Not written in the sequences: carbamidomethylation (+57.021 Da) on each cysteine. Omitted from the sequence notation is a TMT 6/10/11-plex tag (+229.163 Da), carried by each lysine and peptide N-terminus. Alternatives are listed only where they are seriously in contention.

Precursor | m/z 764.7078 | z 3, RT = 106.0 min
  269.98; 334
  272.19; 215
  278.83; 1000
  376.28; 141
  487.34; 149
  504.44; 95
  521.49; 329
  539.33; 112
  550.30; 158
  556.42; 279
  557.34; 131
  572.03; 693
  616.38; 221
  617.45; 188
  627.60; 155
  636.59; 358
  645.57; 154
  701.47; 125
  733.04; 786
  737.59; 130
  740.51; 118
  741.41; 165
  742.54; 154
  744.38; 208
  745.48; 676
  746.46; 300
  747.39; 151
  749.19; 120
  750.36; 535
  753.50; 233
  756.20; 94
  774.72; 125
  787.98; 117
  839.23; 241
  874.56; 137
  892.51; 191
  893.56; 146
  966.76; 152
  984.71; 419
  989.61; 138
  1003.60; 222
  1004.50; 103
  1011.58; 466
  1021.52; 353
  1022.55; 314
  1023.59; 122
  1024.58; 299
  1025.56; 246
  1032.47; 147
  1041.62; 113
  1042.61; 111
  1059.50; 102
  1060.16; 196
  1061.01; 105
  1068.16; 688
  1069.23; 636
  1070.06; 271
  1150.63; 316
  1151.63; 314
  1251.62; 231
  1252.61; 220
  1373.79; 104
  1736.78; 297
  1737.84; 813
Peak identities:
mz,ion
272.19,y2
556.42,y4
278.83,y4++
1041.62,y8
521.49,y8++
572.03,y9++
636.59,y10++
774.72,y12++
839.23,y13++
487.34,b3
616.38,b4
745.48,b5
892.51,b6
1021.52,b7
1150.63,b8
1251.62,b9
1736.78,b13
1059.50,b16++
539.33,y4-NH3
740.51,y6-H2O
741.41,y6-NH3
1024.58,y8-NH3
627.60,y10-H2O++
874.56,b6-H2O
1003.60,b7-H2O or y16++
557.34,y4 isotope
746.46,b5 isotope
1025.56,y8-NH3 isotope
1252.61,b9 isotope
Sequences that fit:
1. GSLEEFEETPWSDQRPR, near certain
Molecular formula: C97[13C]4H151N26[15N]O34 | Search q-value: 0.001 | Protein's organism: Homo sapiens | Residues whose order the peaks leave open: G1-L3, P10-D13, Q14-R15

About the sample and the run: Sample organism: Homo sapiens. Sample details: run type: fraction series; strain: Jurkat; material: cells; health: T-cell acute lymphoblastic leukemia cell line; time: 4 hours; tmt channels: vehicle (DMSO) x3, ALV1 1 µM, ALV2 1 µM; fraction: 22. The proteins had been digested by trypsin. Fragmentation was carried out by CID, with Orbitrap Fusion Lumos as the instrument. Low-resolution MS/MS; allow 0.5 m/z on fragment masses.